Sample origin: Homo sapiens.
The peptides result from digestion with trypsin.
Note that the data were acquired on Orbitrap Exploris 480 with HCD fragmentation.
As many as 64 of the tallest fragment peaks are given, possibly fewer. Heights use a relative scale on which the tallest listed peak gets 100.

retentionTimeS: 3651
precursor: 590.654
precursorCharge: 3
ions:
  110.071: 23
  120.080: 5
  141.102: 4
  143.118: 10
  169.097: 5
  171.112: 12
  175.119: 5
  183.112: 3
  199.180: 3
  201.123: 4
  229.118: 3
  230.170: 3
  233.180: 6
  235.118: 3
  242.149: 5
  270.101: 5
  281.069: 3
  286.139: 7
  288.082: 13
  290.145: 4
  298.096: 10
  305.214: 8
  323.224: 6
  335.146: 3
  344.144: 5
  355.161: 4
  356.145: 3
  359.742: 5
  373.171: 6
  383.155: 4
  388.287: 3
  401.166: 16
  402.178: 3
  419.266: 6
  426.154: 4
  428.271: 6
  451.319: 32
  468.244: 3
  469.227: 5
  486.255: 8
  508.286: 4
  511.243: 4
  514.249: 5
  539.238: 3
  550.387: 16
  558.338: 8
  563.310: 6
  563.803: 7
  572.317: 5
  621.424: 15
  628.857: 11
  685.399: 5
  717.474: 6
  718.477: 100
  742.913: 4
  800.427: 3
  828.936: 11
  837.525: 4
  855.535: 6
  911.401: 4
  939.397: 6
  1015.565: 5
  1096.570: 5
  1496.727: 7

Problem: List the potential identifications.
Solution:
#1 LGDDLLQC(cam)HPAVK(tmtpro) - very strong

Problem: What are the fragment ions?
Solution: 718.477 (y4), 451.319 (y1), 110.071 (imm(H)), 550.387 (y2), 401.166 (b4), 621.424 (y3), 288.082 (GDD internal), 171.112 (b2), 628.857 (y8++), 828.936 (y12++), 143.118 (a2), 298.096 (C(cam)H internal), 305.214 (tag ion), 486.255 (a5), 286.139 (b3), 563.803 (y7-NH3++), 373.171 (a4), 855.535 (y5), 428.271 (y5++), 270.101 (C(cam)H-CO internal), 1015.565 (y6), 514.249 (b5), 359.742 (y4++), 169.097 (PA internal), 344.144 (DDL internal), 242.149 (LQ internal), 572.317 (y7++), 685.399 (y9++), 426.154 (QC(cam)H internal), 742.913 (y10++), 201.123 (DL-CO internal), 508.286 (y6++), 141.102 (PA-CO internal), 383.155 (b4-H2O), 539.238 (LQC(cam)H internal), 235.118 (HP internal), 229.118 (DL internal), 402.178 (LQC(cam) internal), 800.427 (y11++)

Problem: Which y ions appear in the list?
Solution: y1, y2, y3, y4, y5, y6, y7, y8, y9, y10, y11 and y12.

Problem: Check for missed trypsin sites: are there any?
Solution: It has none.

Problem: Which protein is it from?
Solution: Vitamin K-dependent protein C (PROC, P04070), residues 168 to 180.